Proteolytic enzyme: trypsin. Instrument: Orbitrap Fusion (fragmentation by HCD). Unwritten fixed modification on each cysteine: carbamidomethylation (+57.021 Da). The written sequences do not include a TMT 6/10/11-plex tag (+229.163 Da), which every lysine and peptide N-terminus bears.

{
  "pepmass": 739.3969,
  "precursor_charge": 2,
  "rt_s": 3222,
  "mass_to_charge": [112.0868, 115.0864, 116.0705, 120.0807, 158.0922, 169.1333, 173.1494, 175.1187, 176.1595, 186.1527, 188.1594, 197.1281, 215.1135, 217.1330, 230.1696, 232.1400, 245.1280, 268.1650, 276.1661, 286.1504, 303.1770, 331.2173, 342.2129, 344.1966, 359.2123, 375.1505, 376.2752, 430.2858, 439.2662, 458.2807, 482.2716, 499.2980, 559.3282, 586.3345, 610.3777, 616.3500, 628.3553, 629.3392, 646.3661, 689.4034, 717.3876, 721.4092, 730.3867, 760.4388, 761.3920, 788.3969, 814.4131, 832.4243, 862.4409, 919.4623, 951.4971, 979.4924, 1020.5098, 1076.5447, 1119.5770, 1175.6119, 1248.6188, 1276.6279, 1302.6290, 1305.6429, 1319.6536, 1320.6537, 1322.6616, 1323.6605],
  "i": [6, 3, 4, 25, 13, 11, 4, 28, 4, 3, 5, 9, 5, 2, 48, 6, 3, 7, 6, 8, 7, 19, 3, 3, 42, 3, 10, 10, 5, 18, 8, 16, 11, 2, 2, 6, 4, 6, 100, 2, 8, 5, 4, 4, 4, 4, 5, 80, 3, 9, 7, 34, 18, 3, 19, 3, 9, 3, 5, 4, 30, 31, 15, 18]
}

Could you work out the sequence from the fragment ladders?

With a charge of 2+, the precursor at m/z 739.3969 amounts to 1476.779 Da as a neutral molecule.

y-ion ladder, read starting at the C-terminus, from H2O plus a proton (19.018):
y1 175.1187: +156.1009 = R
y2 232.1400: +57.0213 = G
y3 303.1770: +71.0370 = A
y5 499.2980: +196.1210 = a gap consistent with P + V
y6 646.3661: +147.0681 = F
y7 761.3920: +115.0259 = D
y8 862.4409: +101.0489 = T
y9 919.4623: +57.0214 = G
y10 1020.5098: +101.0475 = T
y11 1119.5770: +99.0672 = V
Gap between the last y ion and the whole peptide (MH+): 358.21 = E with the terminal +229.16

b series, N-terminal residue first, counted from a proton (1.007):
b1 359.2123: +358.2050 = E with the terminal +229.16
b2 458.2807: +99.0684 = V
b3 559.3282: +101.0475 = T
b4 616.3500: +57.0218 = G
b6 832.4243: +216.0743 = a gap consistent with D + T, or E + S
b7 979.4924: +147.0681 = F
b8 1076.5447: +97.0523 = P
b9 1175.6119: +99.0672 = V
What remains between the final b ion and the whole peptide (MH+, less water)? 284.16 = a gap consistent with Q + R

EVTGTDFPVAGR is the matched peptide, and its calculated mass is 1476.778 Da.

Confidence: confident
Annotation: 112.0868 is Imm-R-NH3; 120.0807 is Imm-F; 158.0922 is y1-NH3; 169.1333 is internal PV-CO; 175.1187 is y1; 197.1281 is internal PV; 215.1135 is y2-NH3; 217.1330 is internal FP-CO; 230.1696 is whole tag; 232.1400 is y2; 245.1280 is internal FP; 268.1650 is internal PVA; 286.1504 is y3-NH3; 303.1770 is y3; 331.2173 is a1; 344.1966 is internal FPV; 359.2123 is b1; 375.1505 is internal TGTD; 430.2858 is a2; 458.2807 is b2; 482.2716 is y5-NH3; 499.2980 is y5; 559.3282 is b3; 616.3500 is b4; 629.3392 is y6-NH3; 646.3661 is y6; 730.3867 is prec-H2O++; 761.3920 is y7; 814.4131 is b6-H2O; 832.4243 is b6; 862.4409 is y8; 919.4623 is y9; 951.4971 is a7; 979.4924 is b7; 1020.5098 is y10; 1076.5447 is b8; 1119.5770 is y11; 1175.6119 is b9